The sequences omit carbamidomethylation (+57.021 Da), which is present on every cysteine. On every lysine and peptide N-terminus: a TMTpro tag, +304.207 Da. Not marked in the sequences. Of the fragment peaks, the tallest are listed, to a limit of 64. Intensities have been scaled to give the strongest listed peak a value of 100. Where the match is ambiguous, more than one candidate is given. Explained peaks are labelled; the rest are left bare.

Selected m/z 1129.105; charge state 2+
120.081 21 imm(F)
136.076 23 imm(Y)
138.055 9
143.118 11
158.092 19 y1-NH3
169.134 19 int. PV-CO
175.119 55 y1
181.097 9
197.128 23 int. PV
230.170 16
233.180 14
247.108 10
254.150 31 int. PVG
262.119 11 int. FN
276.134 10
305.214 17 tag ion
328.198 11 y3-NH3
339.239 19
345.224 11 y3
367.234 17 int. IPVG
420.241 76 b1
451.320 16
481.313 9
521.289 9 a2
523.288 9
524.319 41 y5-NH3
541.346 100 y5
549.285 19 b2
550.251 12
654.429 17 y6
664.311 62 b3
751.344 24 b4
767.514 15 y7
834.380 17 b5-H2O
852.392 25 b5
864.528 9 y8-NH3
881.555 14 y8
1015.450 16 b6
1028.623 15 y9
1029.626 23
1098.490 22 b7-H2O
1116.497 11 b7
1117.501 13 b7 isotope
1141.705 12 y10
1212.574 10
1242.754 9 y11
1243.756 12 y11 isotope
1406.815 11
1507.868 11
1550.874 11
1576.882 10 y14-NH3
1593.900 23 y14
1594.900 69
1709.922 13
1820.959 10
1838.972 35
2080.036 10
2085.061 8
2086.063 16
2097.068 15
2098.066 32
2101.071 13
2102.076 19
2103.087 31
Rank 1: DEDSTYTLFNLIPVGLR, very high
Mods: only the fixed ones
Calculated mass: 2256.1963 Da
Intensity explained: 63%
Cleavages seen: 14 of 16
Precursor neutral mass: 2256.195 Da
Stretches of unproven order: P13-V14, G15-L16

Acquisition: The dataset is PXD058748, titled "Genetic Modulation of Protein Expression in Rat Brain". Source organism: Rattus norvegicus. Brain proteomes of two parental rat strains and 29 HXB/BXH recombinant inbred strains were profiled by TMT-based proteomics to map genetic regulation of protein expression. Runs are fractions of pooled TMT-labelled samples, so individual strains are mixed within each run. Sample details: material: whole brain. The protease here was trypsin. For these measurements the instrument was Orbitrap Fusion and fragmentation was done by HCD.